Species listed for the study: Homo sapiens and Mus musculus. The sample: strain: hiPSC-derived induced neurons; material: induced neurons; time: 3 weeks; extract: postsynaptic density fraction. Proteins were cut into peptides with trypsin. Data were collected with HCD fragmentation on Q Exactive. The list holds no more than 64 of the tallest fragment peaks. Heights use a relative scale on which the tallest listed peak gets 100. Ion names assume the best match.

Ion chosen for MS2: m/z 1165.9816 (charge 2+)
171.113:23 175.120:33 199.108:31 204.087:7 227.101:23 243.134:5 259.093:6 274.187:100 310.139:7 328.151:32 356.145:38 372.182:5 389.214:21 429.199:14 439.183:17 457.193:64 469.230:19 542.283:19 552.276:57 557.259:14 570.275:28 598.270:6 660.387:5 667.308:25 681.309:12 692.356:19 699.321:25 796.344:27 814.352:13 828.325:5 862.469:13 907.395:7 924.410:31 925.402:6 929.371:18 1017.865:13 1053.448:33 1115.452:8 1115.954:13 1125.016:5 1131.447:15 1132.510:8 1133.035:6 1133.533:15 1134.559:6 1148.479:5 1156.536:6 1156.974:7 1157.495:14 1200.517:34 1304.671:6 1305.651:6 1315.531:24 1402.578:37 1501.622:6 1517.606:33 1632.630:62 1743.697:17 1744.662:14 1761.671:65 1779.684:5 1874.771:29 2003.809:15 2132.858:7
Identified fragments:
- y2, 274.19
- y14, 1761.67
- b4, 457.19
- y13, 1632.63
- y4, 552.28
- int PEE, 356.15
- y11, 1402.58
- y9, 1200.52
- y1, 175.12
- y12, 1517.61
- y8, 1053.45
- b3, 328.15
- y7, 924.41
- b2, 199.11
- y15, 1874.77
- b5, 570.28
- y6, 796.34
- b6, 699.32
- y5, 667.31
- y10, 1315.53
- int PE, 227.10
- a2, 171.11
- y3, 389.21
- int PEEL, 469.23
- a5, 542.28
- b8, 929.37
- b4-18, 439.18
- b10, 1131.45
- y16, 2003.81
- a4, 429.20
- y14-17, 1744.66
- b7, 814.35
- y18^2+ M+1, 1115.95
- b6-18, 681.31
- y18^2+, 1115.45
- precursor-18^2+, 1156.97
- y17, 2132.86
- b3-18, 310.14
- int PEELE, 598.27
- int EE, 259.09
- b15, 1779.68
- int EL, 243.13
Best match: TPEELEDDSDFEQEDYDVR
Est. probability: 0.99
PTMs: none
Chemical formula: C97H139N23O44
Theoretical neutral mass: 2329.9346 Da
Intensity explained: 85%
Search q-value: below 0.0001
Neutral mass: 2329.949 Da